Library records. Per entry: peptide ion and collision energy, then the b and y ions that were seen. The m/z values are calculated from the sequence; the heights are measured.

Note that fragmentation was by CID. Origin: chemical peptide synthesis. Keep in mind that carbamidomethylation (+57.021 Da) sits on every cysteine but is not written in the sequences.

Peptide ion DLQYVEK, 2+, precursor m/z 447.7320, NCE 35
147.113 4 y1+
229.118 34 b2+
276.155 9 y2+
333.676 6 y5++
357.177 12 b3+
375.224 8 y3+
390.219 4 y6++
520.240 6 b4+
538.287 55 y4+
619.309 6 b5+
666.346 100 y5+
748.351 8 b6+
779.430 1 y6+

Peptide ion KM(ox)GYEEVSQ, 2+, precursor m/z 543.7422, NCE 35
234.108 39 y2+
276.138 1 b2+
313.136 1 b5++
333.159 5 b3+
333.177 5 y3+
377.657 1 b6++
427.192 9 b7++
462.219 8 y4+
470.708 15 b8++
496.222 5 b4+
591.262 3 y5+
625.265 8 b5+
754.308 16 b6+
754.325 16 y6+
811.347 3 y7+
853.376 100 b7+
940.408 50 b8+
958.382 4 y8+

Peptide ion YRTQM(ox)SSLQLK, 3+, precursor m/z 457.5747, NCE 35
147.113 8 y1+
194.631 1 y3++
211.113 1 b3++
251.173 3 y4++
260.197 11 y2+
275.143 20 b4++
294.689 8 y5++
320.172 16 b2+
338.205 11 y6++
348.660 100 b5++
388.255 18 y3+
392.176 34 b6++
411.723 47 y7++
421.219 13 b3+
435.692 32 b7++
475.752 3 y8++
492.234 11 b8++
501.340 82 y4+
526.276 27 y9++
549.278 46 b4+
556.264 15 b9++
588.372 66 y5+
604.327 23 y10++
612.806 30 b10++
675.404 98 y6+
696.313 7 b5+
783.345 3 b6+
822.439 14 y7+
870.377 1 b7+
950.498 1 y8+
983.461 1 b8+
1051.545 1 y9+
1111.520 1 b9+

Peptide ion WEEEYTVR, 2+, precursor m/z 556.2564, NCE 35
175.119 5 y1+
274.187 8 y2+
316.129 30 b2+
334.174 1 y5++
375.235 20 y3+
398.695 1 y6++
445.172 8 b3+
463.217 1 y7++
538.298 61 y4+
574.214 5 b4+
667.341 22 y5+
737.278 3 b5+
796.384 100 y6+
838.325 1 b6+
925.426 10 y7+
937.394 1 b7+

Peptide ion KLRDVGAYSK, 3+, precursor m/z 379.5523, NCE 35
117.576 1 y2++
121.597 1 b2++
147.113 3 y1+
199.108 3 y3++
234.145 3 y2+
234.626 3 y4++
242.186 1 b2+
257.161 7 b4++
263.137 2 y5++
306.695 3 b5++
312.671 2 y6++
335.206 1 b6++
370.724 2 b7++
397.208 7 y3+
398.287 1 b3+
448.235 12 y8++
452.256 3 b8++
468.245 3 y4+
504.777 100 y9++
513.314 4 b4+
525.267 11 y5+
612.383 2 b5+
624.335 12 y6+
669.404 1 b6+
739.362 1 y7+
740.441 1 b7+
895.463 1 y8+
903.505 1 b8+

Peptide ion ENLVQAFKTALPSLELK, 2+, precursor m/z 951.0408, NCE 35
357.177 7 b3+
389.239 6 y3+
456.245 3 b4+
486.292 1 y9++
502.324 3 y4+
516.280 1 b9++
550.340 1 y10++
551.798 1 b10++
584.304 6 b5+
589.356 5 y5+
608.340 3 b11++
655.341 9 b6+
659.392 2 y12++
686.408 100 y6+
700.383 2 b13++
723.422 7 y13++
756.925 1 b14++
772.956 8 y14++
799.492 28 y7+
802.409 13 b7+
829.498 8 y15++
870.529 25 y8+
886.519 19 y16++
930.504 4 b8+
971.577 48 y9+
1031.552 10 b9+
1099.672 39 y10+
1102.589 14 b10+
1215.673 45 b11+
1246.741 42 y11+
1312.726 2 b12+
1317.778 30 y12+
1399.758 1 b13+
1445.836 19 y13+
1512.842 5 b14+
1544.905 3 y14+
1641.885 14 b15+
1754.969 3 b16+
1772.032 1 y16+

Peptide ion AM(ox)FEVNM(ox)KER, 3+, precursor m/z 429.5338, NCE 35
175.119 3 y1+
219.080 11 b2+
290.150 1 y4++
304.162 1 y2+
347.171 3 y5++
366.148 2 b3+
396.705 13 y6++
432.257 1 y3+
461.227 9 y7++
495.191 2 b4+
534.761 100 y8++
556.741 1 b9++
579.292 1 y4+
594.259 1 b5+
608.278 11 y9++
693.335 1 y5+
708.302 1 b6+
792.403 1 y6+
921.446 1 y7+
983.432 1 b8+

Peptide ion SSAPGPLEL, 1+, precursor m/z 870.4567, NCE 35
261.145 1 y2+
343.161 1 b4+
374.229 1 y3+
400.183 1 b5+
471.281 6 y4+
497.235 1 b6+
528.303 1 y5+
610.320 3 b7+
625.356 100 y6+
696.393 22 y7+
739.362 12 b8+
783.425 1 y8+

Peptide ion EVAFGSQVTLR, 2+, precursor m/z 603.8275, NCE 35
175.119 7 y1+
229.118 12 b2+
288.203 18 y2+
300.155 10 b3+
352.208 1 y6++
389.251 46 y3+
447.224 11 b4+
454.253 29 y8++
488.319 25 y4+
489.772 37 y9++
504.245 5 b5+
539.306 3 y10++
591.277 8 b6+
616.378 15 y5+
703.410 22 y6+
719.336 6 b7+
760.431 100 y7+
818.404 8 b8+
907.500 30 y8+
919.452 7 b9+
978.537 27 y9+
1032.536 4 b10+
1077.605 1 y10+

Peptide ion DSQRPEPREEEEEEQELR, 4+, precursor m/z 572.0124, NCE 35
175.119 6 y1+
203.066 1 b2+
209.126 1 y3++
244.117 5 b4++
273.156 6 y4++
288.203 19 y2+
331.125 3 b3+
337.677 6 y5++
357.164 4 b6++
365.844 3 b9+++
402.198 9 y6++
405.691 3 b7++
417.246 37 y3+
466.720 5 y7++
487.226 9 b4+
492.558 4 y11+++
494.887 34 b12+++
524.909 21 y12+++
531.241 7 y8++
537.901 56 b13+++
545.304 73 y4+
580.915 20 b14+++
584.279 6 b5+
595.762 5 y9++
612.784 6 b10++
623.601 36 b15+++
652.308 6 y15+++
660.284 7 y10++
666.615 37 b16+++
674.347 25 y5+
677.305 46 b11++
694.994 13 y16+++
704.310 10 b17+++
713.321 13 b6+
724.005 7 y17+++
738.334 9 y11++
741.826 100 b12++
786.860 7 y12++
803.389 9 y6+
806.348 74 b13++
810.374 2 b7+
851.382 1 y13++
870.869 26 b14++
934.898 4 b15++
966.475 2 b8+
977.959 1 y15++
1041.988 1 y16++
1055.962 2 b17++
1224.560 1 b10+